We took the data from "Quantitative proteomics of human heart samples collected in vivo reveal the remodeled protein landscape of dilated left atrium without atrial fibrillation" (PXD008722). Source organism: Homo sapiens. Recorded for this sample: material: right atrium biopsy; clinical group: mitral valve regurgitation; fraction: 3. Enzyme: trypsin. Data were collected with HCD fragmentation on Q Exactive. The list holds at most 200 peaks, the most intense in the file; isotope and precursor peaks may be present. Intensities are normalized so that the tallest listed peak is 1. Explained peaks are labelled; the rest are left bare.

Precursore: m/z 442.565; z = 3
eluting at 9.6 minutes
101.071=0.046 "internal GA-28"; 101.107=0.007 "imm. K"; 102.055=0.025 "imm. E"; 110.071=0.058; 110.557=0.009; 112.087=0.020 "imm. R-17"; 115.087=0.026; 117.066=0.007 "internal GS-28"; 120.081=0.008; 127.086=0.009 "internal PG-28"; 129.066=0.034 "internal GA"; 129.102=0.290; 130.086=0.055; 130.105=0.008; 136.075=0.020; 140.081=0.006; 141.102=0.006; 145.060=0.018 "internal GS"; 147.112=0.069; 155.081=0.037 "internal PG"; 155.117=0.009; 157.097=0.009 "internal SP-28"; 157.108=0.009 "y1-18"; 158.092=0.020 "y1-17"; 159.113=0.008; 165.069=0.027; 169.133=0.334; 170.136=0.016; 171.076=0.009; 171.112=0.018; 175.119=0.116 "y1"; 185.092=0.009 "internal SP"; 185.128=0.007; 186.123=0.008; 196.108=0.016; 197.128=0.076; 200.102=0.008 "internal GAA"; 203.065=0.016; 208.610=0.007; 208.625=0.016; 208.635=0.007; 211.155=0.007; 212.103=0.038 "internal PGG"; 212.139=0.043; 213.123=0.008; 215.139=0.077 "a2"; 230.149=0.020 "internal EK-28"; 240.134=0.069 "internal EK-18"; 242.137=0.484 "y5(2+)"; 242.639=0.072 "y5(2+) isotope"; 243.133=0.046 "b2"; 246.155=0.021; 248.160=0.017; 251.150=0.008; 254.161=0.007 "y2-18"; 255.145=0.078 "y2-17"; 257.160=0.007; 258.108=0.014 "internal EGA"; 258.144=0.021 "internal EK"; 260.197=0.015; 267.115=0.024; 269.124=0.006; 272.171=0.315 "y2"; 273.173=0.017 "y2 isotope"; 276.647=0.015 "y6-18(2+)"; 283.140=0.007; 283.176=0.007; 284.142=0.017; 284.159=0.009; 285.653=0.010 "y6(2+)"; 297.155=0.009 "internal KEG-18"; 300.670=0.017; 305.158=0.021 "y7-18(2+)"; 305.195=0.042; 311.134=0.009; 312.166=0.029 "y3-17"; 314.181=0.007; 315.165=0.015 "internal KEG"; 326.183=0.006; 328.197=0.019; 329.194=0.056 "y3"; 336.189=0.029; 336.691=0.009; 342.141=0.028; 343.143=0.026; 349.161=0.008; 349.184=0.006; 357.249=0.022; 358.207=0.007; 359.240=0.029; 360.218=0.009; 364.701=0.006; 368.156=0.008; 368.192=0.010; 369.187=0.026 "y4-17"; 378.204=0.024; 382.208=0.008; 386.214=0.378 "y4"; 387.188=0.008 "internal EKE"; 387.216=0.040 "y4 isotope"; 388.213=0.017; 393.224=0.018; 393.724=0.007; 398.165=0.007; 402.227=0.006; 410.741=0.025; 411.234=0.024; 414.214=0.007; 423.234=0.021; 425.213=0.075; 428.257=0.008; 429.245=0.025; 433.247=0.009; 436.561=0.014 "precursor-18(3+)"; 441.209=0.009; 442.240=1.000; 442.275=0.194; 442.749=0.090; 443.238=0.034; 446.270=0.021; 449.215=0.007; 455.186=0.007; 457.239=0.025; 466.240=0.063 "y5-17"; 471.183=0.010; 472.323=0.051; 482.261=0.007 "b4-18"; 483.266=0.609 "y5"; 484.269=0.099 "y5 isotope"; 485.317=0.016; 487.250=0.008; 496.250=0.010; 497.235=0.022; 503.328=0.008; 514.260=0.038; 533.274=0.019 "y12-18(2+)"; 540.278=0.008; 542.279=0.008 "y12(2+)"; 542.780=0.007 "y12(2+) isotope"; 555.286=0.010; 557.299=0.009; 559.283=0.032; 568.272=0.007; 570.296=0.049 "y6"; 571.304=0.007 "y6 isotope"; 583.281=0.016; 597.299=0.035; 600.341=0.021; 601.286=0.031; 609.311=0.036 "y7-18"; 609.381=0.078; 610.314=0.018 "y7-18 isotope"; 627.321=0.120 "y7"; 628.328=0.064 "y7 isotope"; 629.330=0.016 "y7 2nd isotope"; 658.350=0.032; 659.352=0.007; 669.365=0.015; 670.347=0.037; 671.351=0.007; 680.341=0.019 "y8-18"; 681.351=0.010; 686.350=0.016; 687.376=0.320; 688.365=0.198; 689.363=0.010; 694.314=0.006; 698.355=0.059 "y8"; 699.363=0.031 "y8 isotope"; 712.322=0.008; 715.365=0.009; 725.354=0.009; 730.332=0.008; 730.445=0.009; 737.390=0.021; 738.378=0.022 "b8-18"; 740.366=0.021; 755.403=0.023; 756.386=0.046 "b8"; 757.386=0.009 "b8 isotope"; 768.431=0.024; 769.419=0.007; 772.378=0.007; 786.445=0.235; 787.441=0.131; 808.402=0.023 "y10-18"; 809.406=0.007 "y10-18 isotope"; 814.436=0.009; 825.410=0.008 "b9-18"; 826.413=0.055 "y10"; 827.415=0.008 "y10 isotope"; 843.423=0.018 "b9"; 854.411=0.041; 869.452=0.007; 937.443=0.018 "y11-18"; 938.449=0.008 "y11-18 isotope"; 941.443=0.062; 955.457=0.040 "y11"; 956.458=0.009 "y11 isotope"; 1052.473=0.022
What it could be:
* LEKEGAAGSPGGPR | 99%
Elemental formula: C55H92N18O20; Intensity explained: 43%; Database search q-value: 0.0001; Species: Homo sapiens